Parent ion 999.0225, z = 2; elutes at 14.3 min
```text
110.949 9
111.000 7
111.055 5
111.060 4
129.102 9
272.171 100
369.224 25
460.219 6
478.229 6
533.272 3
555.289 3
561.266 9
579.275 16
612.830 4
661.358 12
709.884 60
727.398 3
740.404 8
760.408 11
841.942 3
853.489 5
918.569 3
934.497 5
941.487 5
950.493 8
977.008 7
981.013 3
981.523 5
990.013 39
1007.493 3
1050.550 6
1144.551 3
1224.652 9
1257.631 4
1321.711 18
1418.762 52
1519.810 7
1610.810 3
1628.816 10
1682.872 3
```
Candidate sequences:
  EGKYTPPPHHIGKGEPRP (confidence 0.99)
Molecular formula: C90H137N27O25
Bond coverage: 13 of 17
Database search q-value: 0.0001
Protein's organism: Homo sapiens
Neutral mass: 1996.030 Da
Annotation: 272.171 (y2); 369.224 (y3); 460.219 (b4-H2O); 478.229 (b4); 555.289 (y5); 561.266 (b5-H2O); 579.275 (b5); 612.830 (y11²⁺); 661.358 (y12²⁺); 709.884 (y13²⁺); 740.404 (y7); 760.408 (y14²⁺); 841.942 (y15²⁺); 853.489 (y8); 934.497 (y17²⁺); 941.487 (b17²⁺); 990.013 (prec-H2O²⁺); 1007.493 (b9); 1144.551 (b10); 1224.652 (y11); 1257.631 (b11); 1321.711 (y12); 1418.762 (y13); 1519.810 (y14); 1610.810 (b15-H2O); 1628.816 (b15); 1682.872 (y15)

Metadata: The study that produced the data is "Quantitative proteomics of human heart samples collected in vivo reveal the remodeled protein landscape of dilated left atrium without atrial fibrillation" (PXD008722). Organism of origin: Homo sapiens. Experimental condition: material: right atrium biopsy; clinical group: mitral valve regurgitation; fraction: 4. Proteins were subjected to digestion with trypsin. The measurements used Q Exactive as the mass spectrometer and HCD for fragmentation.